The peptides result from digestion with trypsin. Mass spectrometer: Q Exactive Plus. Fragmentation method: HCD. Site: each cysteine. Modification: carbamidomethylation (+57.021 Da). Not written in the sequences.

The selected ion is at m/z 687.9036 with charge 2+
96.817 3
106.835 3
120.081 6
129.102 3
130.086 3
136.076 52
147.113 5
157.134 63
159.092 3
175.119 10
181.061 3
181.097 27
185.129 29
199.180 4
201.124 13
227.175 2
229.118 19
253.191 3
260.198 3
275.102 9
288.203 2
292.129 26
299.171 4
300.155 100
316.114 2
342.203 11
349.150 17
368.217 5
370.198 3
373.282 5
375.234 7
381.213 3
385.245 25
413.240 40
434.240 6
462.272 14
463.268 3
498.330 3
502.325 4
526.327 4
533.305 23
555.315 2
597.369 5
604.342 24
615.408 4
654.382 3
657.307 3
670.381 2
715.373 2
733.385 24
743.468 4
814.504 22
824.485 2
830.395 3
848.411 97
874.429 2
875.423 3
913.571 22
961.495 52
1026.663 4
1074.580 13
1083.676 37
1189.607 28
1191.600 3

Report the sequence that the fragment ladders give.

Precursor: m/z 687.9036; charge: 2+; neutral mass: 1373.793 Da.

y ladder as read from the C-terminus, with water plus a proton (19.018) as the base:
y1 147.113: +128.095 = K
y2 260.198: +113.085 = L/I
y3 373.282: +113.084 = L/I
y4 502.325: +129.043 = E
y5 615.408: +113.083 = L/I
y6 743.468: +128.060 = Q
y7 814.504: +71.036 = A
y8 913.571: +99.067 = V
y9 1026.663: +113.092 = L/I
y10 1083.676: +57.013 = G
What is left from the last y ion to MH+: 291.12 = maybe Q + Y; order not shown

b series read N-terminus first; origin at a proton (1.007):
b2 292.129: +291.122 = maybe Q + Y; order not shown
b3 349.150: +57.021 = G

Together the steps give (291.122 Da)GLVAQLELLK, with each open stretch written as its mass. Any L could be I.

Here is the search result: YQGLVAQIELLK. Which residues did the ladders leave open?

Gap 291.122 -> YQ (291.122)
The peptide's calculated mass is 1373.792 Da.

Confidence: 99%
Explained peaks: 129.102 (y1-H2O), 130.086 (y1-NH3), 136.076 (immonium Y), 147.113 (y1), 260.198 (y2), 275.102 (b2-NH3), 292.129 (b2), 299.171 (int(QGL)), 349.150 (b3), 373.282 (y3), 502.325 (y4), 597.369 (y11-H2O^2+), 615.408 (y5), 743.468 (y6), 814.504 (y7), 913.571 (y8), 1026.663 (y9), 1083.676 (y10)